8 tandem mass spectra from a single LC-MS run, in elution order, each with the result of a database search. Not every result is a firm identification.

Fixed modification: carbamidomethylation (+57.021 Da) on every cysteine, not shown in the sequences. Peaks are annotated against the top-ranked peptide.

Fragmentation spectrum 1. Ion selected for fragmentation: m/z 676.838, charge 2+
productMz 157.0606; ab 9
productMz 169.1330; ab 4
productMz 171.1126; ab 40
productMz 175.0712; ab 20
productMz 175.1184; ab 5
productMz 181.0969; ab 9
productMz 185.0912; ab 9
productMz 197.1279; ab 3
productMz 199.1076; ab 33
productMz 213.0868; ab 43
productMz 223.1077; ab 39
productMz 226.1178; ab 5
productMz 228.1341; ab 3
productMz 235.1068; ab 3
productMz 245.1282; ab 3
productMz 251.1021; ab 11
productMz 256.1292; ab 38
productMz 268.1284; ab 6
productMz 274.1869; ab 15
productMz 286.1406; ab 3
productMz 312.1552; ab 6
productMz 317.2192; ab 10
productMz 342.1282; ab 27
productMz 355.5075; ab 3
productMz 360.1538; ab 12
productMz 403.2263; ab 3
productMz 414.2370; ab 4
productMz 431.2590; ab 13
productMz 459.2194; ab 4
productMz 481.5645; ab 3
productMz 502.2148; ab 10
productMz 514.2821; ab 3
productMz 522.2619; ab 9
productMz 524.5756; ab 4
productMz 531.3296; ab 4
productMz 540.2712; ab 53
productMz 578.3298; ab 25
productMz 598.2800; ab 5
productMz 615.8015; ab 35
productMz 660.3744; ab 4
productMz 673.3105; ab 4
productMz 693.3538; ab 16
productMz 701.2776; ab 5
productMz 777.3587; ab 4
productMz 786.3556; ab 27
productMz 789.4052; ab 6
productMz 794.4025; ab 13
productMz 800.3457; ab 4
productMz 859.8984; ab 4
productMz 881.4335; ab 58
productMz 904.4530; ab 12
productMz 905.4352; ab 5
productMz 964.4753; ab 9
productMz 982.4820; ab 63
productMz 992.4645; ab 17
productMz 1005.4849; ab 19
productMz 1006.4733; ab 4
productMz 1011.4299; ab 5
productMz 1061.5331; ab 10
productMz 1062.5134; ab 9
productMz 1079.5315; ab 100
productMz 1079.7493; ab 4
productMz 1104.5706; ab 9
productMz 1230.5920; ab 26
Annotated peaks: {"y10": 1079.5315, "y9": 982.4820, "y8": 881.4335, "y10^2": 540.2712, "int. GL": 171.1126, "b3-18": 256.1292, "int. PT": 199.1076, "y5": 578.3298, "b2": 175.0712, "y6": 693.3538, "y7": 794.4025, "y4": 431.2590, "int. PTSTD": 502.2148, "y10-18": 1061.5331, "y3": 317.2192, "b2-18": 157.0606, "int. PT-18": 181.0969, "y10-17": 1062.5134, "y9-18": 964.4753, "int. PTS-18": 268.1284, "y4-17": 414.2370, "int. PTS": 286.1406}
Proposed peptides:
1. SSVPTSTDFNGLK (confidence 99%)
Calculated monoisotopic mass: 1351.6620 Da
Probable co-eluting peptide: VPDFPEDPQTDEEKEVR/3 at m/z 677.32, with y1 175.1184, b2 197.1279, y2 274.1869, b3 312.1552, y3 403.2263, b4 459.2194, y6 789.4052, b7 800.3457, y8 1005.4849, y10 1230.5920

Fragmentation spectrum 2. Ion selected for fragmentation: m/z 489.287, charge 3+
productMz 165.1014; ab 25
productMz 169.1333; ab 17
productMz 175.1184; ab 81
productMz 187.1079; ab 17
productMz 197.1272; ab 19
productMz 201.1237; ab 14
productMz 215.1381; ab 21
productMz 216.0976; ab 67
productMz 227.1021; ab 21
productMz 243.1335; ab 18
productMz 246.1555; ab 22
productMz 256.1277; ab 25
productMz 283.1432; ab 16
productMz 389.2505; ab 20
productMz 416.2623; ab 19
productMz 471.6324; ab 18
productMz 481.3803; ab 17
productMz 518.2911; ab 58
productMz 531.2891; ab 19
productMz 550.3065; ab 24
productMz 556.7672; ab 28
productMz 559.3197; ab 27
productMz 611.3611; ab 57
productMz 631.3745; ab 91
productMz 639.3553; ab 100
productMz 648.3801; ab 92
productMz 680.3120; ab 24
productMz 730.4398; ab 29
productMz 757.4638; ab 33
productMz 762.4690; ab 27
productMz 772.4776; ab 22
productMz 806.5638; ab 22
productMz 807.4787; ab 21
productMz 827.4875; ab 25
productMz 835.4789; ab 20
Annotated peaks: {"b7": 639.3553, "y5": 631.3745, "y1": 175.1184, "y4": 518.2911, "a7": 611.3611, "y6": 730.4398, "y7": 827.4875, "int. PAS": 256.1277, "b6-18": 550.3065, "a9": 807.4787, "b9": 835.4789, "y3": 389.2505}
Proposed peptides:
1. GVRPASAPVLETLR (confidence 90%)
Calculated monoisotopic mass: 1464.8413 Da

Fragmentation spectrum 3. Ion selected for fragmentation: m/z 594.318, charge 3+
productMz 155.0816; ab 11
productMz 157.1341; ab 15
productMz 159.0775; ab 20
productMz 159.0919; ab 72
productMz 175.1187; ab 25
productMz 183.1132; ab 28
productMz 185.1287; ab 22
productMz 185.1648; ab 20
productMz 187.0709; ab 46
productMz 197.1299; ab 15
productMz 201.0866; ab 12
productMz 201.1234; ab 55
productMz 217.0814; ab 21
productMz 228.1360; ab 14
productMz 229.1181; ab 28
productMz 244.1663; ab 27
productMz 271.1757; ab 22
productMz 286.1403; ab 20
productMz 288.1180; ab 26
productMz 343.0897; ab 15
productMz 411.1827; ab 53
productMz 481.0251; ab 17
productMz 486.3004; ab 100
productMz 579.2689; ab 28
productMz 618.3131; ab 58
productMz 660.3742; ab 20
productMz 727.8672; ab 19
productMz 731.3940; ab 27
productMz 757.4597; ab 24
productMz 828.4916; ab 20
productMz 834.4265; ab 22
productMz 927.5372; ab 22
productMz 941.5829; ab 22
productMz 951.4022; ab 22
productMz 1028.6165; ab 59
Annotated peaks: {"y4": 486.3004, "y10": 1028.6165, "a2": 201.1234, "int. AAMH": 411.1827, "b2": 229.1181, "y1": 175.1187, "y7": 757.4597, "y17^2": 834.4265, "y2-17": 271.1757, "y9": 941.5829, "y8": 828.4916, "b3": 286.1403}
Proposed peptides:
1. IDGGAAMHSIAATVPTLR (confidence 99%)
Calculated monoisotopic mass: 1779.9302 Da

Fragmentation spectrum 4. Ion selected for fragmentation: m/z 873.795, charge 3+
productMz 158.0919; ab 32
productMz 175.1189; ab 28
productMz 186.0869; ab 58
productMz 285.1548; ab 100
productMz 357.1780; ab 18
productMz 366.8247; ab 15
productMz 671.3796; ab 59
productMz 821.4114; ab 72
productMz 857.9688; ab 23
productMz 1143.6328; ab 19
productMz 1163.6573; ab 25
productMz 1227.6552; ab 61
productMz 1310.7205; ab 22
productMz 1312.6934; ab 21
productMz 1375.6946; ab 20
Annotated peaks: {"b3": 285.1548, "y12": 1227.6552, "y7": 671.3796, "b2": 186.0869, "a2": 158.0919, "y1": 175.1189, "y12-64": 1163.6573, "y13-64": 1310.7205, "b14-17": 1375.6946, "int. VAAD": 357.1780}
Proposed peptides:
1. NAVAADIVSPGHIFPLM(+15.99)AQPGGTLAR (confidence 60%)
2. another sequence or form (confidence 40%)

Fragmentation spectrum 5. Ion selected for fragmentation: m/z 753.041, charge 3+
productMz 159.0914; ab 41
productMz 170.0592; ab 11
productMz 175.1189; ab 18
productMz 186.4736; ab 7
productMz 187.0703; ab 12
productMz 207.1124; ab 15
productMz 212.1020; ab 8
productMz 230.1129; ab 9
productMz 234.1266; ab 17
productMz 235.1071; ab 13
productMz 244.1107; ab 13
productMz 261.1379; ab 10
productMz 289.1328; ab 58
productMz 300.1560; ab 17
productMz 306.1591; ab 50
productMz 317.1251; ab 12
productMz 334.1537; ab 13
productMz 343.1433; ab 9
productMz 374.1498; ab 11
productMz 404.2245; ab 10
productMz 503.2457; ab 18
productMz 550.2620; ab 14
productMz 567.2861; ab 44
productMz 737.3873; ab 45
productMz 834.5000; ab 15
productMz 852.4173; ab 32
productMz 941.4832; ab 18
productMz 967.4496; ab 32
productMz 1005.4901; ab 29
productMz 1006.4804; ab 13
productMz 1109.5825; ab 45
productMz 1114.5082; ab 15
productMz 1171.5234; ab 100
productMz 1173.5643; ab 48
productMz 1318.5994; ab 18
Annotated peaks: {"y10": 1173.5643, "y10-64": 1109.5825, "y8": 1005.4901, "y8^2": 503.2457, "y8-64": 941.4832, "y1": 175.1189, "b3": 300.1560, "y4": 550.2620, "b2": 187.0703}
Proposed peptides:
1. GELFGPGNAQLPAPNMLM(+15.99)IDR (confidence 85%)
2. another sequence or form (confidence 15%)
Calculated monoisotopic mass: 2256.1031 Da
Probable co-eluting peptide: WFGFDDGIYSAAR/2 at m/z 752.85, with b2 334.1537, y4 404.2245, y5 567.2861, y8 852.4173, y9 967.4496, y10 1114.5082, y12 1318.5994

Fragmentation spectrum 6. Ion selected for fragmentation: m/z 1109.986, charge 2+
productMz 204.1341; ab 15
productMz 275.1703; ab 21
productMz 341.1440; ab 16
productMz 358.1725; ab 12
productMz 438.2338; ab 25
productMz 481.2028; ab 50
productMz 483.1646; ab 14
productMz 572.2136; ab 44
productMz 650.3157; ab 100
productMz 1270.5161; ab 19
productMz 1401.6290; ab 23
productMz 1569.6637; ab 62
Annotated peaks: {"y6": 650.3157, "b15": 1569.6637, "b6": 572.2136, "y4": 438.2338, "y13": 1401.6290, "y3": 275.1703, "b12": 1270.5161, "b4": 341.1440, "y2": 204.1341, "b5-18": 483.1646}
Proposed peptides:
1. (-17.03)-QGATCAFVDAEHALDPDYAGK (confidence 90%)
Calculated monoisotopic mass: 2217.9637 Da

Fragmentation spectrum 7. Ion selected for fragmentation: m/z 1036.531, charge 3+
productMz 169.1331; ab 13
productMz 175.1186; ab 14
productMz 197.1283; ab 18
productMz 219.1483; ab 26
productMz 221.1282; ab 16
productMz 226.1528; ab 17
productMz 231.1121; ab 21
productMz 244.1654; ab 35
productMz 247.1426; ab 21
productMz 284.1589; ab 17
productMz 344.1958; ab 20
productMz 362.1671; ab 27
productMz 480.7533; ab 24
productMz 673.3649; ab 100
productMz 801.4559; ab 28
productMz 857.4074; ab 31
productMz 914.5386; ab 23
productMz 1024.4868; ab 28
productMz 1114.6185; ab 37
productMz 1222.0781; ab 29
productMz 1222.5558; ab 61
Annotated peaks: {"y6": 673.3649, "y10": 1114.6185, "y2": 244.1654, "b18-17^2": 1024.4868, "y7": 801.4559, "b3": 362.1671, "a2": 219.1483, "y8": 914.5386, "b2": 247.1426, "y2-18": 226.1528}
Proposed peptides:
1. VFDFDETIRPETTVETLAELKPAFNPK (confidence 90%)
Calculated monoisotopic mass: 3106.5863 Da

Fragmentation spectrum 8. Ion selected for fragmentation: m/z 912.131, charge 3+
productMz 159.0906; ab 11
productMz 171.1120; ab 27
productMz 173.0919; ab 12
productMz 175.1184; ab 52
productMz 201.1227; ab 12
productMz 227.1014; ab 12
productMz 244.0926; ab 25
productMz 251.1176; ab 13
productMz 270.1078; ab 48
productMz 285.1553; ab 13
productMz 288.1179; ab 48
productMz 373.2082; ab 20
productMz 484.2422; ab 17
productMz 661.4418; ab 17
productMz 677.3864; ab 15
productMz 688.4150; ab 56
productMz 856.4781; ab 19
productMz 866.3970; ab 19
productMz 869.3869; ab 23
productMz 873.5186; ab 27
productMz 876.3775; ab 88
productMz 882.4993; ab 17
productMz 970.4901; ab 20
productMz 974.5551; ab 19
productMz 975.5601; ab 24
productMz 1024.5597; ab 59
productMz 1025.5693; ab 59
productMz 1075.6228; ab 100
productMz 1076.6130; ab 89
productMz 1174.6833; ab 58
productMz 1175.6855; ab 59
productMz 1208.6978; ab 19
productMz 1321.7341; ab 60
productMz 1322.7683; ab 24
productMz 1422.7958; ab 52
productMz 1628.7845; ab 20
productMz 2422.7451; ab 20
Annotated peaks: {"y10 M+1": 1025.5693, "y10": 1024.5597, "y6": 688.4150, "y1": 175.1184, "b2": 171.1120, "y12": 1208.6978, "y8": 882.4993, "b3": 285.1553}
Proposed peptides:
1. AVNEDGTLTYSFVEALAAGHPGFIVR (confidence 90%)
Calculated monoisotopic mass: 2733.3762 Da

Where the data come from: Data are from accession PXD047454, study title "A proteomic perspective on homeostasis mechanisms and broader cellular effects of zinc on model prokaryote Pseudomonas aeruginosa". Sample from Pseudomonas aeruginosa PAO1. Sample conditions: material: cells; medium: M9 minimal medium; time: 16 h (mid-log phase). Proteolysis was carried out with trypsin. MS used: Q Exactive.